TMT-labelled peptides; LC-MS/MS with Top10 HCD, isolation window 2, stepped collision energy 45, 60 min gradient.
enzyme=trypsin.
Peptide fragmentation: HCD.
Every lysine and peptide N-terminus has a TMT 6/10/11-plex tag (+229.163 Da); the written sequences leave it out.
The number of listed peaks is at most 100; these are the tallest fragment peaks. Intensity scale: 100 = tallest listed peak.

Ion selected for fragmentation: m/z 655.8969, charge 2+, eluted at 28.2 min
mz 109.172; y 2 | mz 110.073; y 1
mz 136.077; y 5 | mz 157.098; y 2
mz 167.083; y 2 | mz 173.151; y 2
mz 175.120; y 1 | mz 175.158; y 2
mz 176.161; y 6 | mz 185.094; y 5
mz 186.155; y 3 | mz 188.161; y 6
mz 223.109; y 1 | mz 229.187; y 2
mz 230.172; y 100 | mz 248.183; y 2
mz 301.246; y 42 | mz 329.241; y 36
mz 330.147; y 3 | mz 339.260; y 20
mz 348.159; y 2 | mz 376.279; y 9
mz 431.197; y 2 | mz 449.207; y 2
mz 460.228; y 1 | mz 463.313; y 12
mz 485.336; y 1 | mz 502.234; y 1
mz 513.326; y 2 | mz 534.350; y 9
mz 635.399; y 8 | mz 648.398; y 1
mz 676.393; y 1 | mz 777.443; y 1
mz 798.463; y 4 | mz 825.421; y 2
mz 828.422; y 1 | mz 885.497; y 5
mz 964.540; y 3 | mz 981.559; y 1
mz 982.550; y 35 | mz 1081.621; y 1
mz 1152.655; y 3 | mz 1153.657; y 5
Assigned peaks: imm Y at 136.077, internal-PS-CO at 157.098, internal-PS-H2O at 167.083, internal-PS at 185.094, intact tag at 230.172, a1 at 301.246, b1 at 329.241, internal-PSY-H2O at 330.147, internal-PSY at 348.159, y1 at 376.279, internal-PSYT at 449.207, y2 at 463.313, a3 at 485.336, b3 at 513.326, y3 at 534.350, y4 at 635.399, a4 at 648.398, b4 at 676.393, b5 at 777.443, y5 at 798.463, y6 at 885.497, y7-H2O at 964.540, y7 at 982.550
Top candidate: VPSYTASK
Reliability: confident
Chemical formula: C54[13C]8H101N11[15N]2O17
Calculated mass: 1309.7647 Da
Precursor mass error: +11.1 ppm
Matched intensity: 81%
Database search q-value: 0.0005
Neutral mass: 1309.779 Da